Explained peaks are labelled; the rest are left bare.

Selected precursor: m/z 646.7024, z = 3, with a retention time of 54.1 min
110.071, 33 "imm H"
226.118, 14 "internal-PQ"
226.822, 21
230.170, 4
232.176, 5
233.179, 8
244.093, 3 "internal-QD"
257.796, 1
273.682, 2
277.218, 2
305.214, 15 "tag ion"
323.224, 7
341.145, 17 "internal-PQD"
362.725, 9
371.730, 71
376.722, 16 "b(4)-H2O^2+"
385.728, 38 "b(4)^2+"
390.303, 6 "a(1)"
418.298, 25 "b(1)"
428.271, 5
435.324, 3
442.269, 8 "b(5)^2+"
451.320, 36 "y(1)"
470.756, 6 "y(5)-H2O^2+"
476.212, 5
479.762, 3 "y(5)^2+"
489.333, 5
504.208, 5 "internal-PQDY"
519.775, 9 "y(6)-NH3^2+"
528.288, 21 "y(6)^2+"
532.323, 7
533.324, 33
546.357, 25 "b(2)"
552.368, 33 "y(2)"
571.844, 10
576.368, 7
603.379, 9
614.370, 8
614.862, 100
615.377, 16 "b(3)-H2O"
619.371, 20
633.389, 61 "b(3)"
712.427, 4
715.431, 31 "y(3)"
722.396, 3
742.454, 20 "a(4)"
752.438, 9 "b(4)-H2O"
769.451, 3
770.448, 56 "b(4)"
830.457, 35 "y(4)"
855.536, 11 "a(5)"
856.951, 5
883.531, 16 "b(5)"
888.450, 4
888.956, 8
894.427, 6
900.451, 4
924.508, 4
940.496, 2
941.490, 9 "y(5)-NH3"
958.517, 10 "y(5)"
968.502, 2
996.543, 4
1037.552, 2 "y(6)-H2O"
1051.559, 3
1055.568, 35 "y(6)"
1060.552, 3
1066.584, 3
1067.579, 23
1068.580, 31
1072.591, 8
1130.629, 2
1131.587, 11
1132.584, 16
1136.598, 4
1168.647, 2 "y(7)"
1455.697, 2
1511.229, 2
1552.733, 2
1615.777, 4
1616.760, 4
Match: [TMTpro]-LQSHLPQDYTK[TMTpro]
Confidence in the match: near certain
Formula: C75[13C]14H142N18[15N]4O25
Error: -0.7 ppm
Explained intensity: 55%
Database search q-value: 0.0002
Taxon: Bdellovibrio bacteriovorus
Order not fixed by the main ion series: none

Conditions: Sample source (organism): Bdellovibrio bacteriovorus HD100. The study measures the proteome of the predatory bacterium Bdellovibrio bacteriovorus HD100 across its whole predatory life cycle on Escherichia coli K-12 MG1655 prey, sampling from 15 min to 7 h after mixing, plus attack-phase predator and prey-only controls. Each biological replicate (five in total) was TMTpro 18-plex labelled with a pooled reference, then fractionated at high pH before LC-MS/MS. Sample details: strain: HD100 and K-12 MG1655; material: cell pellet; genotype: wild type; medium: Ca/HEPES buffer. Peptides were generated by digestion with trypsin. Measurements were performed with Orbitrap Fusion Lumos as the instrument.